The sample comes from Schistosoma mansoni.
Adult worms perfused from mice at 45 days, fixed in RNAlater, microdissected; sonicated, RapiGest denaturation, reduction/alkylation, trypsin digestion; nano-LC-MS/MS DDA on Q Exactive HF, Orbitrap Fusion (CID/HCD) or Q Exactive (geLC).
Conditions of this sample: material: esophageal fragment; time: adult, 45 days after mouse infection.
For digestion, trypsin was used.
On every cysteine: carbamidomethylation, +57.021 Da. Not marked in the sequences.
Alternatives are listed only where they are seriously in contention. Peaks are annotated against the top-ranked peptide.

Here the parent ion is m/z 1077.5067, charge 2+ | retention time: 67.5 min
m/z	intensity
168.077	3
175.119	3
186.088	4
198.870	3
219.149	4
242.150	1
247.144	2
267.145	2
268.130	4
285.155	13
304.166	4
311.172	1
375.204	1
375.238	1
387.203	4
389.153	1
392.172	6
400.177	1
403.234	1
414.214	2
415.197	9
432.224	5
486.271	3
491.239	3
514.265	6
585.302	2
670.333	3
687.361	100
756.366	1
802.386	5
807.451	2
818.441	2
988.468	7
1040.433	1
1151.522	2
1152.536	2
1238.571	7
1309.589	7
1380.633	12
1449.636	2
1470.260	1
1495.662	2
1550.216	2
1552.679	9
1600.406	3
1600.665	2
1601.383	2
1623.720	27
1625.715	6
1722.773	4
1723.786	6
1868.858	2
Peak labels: 175.119 [y1 +R], 392.172 [y3 +GC], 491.239 [y4 +V], 687.361 [y6 +PV], 802.386 [y7 +D], 988.468 [y8 +W], 1151.522 [y9 +Y], 1238.571 [y10 +S], 1309.589 [y11 +A], 1380.633 [y12 +A], 1495.662 [y13 +D], 1552.679 [y14 +G], 1623.720 [y15 +A], 1722.773 [y16 +V], 186.088 [b2 +QG], 285.155 [b3 +V], 432.224 [b4 +F], 670.333 [y6-NH3], 168.077 [b2-H2O], 267.145 [b3-H2O], 268.130 [b3-NH3], 414.214 [b4-H2O], 415.197 [b4-NH3], 514.265 [b5-NH3], 585.302 [b6-NH3], 756.366 [b8-H2O], 1449.636 [b14-H2O], 219.149 [internal VF-CO], 247.144 [internal VF], 304.166 [internal GVF], 375.204 [internal FVAG], 403.234 [internal GVFV], 1152.536 [y9 iso1], 1723.786 [y16 iso1]
Proposed peptides:
- QGVFVAGDAASYWDPVVGCR [high]
Elemental formula: C96H140N26O29S; Calculated mass: 2153.0000 Da; Share of listed intensity explained: 88%; Protein match: Disulfide oxidoreductase, putative (A0A3Q0KMX7); Location: 607-626; Order not shown by the fragments: Q1-G2, P15-V16, G18-C19